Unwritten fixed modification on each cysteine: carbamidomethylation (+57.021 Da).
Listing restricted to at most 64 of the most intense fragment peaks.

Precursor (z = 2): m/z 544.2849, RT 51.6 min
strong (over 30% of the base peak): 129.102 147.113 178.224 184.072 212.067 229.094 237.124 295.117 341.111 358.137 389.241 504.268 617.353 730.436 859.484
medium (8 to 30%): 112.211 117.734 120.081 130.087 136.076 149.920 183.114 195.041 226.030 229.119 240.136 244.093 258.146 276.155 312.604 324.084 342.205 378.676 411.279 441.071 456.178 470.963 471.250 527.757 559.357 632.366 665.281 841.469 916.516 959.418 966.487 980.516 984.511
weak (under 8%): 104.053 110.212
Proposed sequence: NNELLDLEK
Conf.: very high
Other possibilities: none
Modifications: none | Precursor mass error: -0.4 ppm | Taxon: Plasmodium berghei | Precursor neutral mass: 1086.555 Da | Residues whose order the peaks leave open: none
Labelled peaks: 147.113 y1 | 276.155 y2 | 389.241 y3 | 504.268 y4 | 617.353 y5 | 730.436 y6 | 859.484 y7 | 229.094 b2 | 358.137 b3 | 129.102 y1-H2O | 130.087 y1-NH3 | 258.146 y2-H2O | 841.469 y7-H2O | 212.067 b2-NH3 | 341.111 b3-NH3 | 229.119 internal-LD | 244.093 internal-NE | 342.205 internal-LLD | 471.250 internal-ELLD

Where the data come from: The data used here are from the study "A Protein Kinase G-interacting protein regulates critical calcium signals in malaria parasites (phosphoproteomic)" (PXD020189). Sample from Plasmodium berghei ANKA. Conditions of this sample: strain: ANKA. Protease used: trypsin. Tandem mass spectra were obtained on Orbitrap Fusion Lumos.